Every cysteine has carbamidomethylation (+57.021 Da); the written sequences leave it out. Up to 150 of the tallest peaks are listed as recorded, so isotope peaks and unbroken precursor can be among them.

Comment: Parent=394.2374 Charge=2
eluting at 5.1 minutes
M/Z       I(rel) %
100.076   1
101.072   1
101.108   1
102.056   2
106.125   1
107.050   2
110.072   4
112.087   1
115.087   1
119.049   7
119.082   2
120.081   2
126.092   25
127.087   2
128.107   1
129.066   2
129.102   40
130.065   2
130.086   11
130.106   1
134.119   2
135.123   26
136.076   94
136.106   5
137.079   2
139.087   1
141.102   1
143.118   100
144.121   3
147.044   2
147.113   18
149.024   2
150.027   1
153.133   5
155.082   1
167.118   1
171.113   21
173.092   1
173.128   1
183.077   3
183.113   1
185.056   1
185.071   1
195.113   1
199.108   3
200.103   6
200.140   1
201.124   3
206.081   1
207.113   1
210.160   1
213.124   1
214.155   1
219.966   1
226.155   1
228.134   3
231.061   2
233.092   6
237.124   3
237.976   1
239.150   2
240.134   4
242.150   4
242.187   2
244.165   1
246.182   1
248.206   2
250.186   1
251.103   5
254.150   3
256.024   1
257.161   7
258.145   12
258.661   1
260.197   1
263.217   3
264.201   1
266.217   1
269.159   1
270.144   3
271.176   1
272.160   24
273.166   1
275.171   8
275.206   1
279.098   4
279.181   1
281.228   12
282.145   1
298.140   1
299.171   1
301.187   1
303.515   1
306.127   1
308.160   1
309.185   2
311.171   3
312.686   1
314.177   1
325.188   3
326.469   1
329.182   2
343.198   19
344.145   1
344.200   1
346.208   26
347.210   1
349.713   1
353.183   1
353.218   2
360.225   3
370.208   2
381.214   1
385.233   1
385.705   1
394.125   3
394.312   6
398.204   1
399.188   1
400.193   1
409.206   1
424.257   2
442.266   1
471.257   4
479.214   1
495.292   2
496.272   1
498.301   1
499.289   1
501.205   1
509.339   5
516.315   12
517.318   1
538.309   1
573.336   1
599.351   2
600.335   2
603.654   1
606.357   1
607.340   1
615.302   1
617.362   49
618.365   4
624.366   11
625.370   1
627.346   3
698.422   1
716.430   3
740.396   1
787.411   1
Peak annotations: y1 at 147.113, y2 at 260.197, y4 at 516.315, y4²⁺ at 258.661, y5 at 617.362, y5²⁺ at 309.185, y6 at 716.430, b2 at 171.113, b3 at 272.160, y1-H2O at 129.102, y1-NH3 at 130.086, y2-H2O at 242.187, y4-H2O at 498.301, y4-NH3 at 499.289, y5-H2O at 599.351, y5-NH3 at 600.335, y6-H2O at 698.422, y6-H2O²⁺ at 349.713, b3-H2O at 254.150, a2 at 143.118, a3 at 244.165, parent-H2O²⁺ at 385.233, int VTQ-H2O at 311.171, int VTQ at 329.182, int QQI at 370.208, int TQQI at 471.257, imm(Q) at 101.072, imm(K) at 101.108, y1-H2O+i at 130.106, a2+i at 144.121, b3+i at 273.166, y4+i at 517.318, y5+i at 618.365
Putative IDs:
#1 AVTQQIK [75%]
#2 AVTQIQK [5%]
#3 something unlisted [20%]
Two adjacent residues could be the other way round.
Neutral mass: 786.460 Da

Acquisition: Sample source (organism): Mus musculus. Protein digestion was performed with trypsin. The spectra were recorded with HCD fragmentation.